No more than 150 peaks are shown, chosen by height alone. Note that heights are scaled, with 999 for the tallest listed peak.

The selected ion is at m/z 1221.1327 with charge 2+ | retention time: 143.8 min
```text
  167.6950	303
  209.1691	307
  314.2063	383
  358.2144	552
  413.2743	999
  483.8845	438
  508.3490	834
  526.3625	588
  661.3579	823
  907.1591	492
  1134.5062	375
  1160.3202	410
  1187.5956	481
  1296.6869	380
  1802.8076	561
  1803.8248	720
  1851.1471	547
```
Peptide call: TIVVLLPDSGDRYYSTPLFVEG (prob. 0.60)
Precursor neutral mass: 2440.251 Da
Interpreted peaks: 413.2743 -> b(4); 508.3490 -> b(5)-18; 661.3579 -> y(6); 1803.8248 -> y(16) isotope; 526.3625 -> b(5); 1802.8076 -> y(16); 314.2063 -> b(3)

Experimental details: The sample: material: cell lysate; treatment: vehicle (DMSO); time: 4 h. The protease used was trypsin. Mass spectrometer used: Orbitrap Fusion.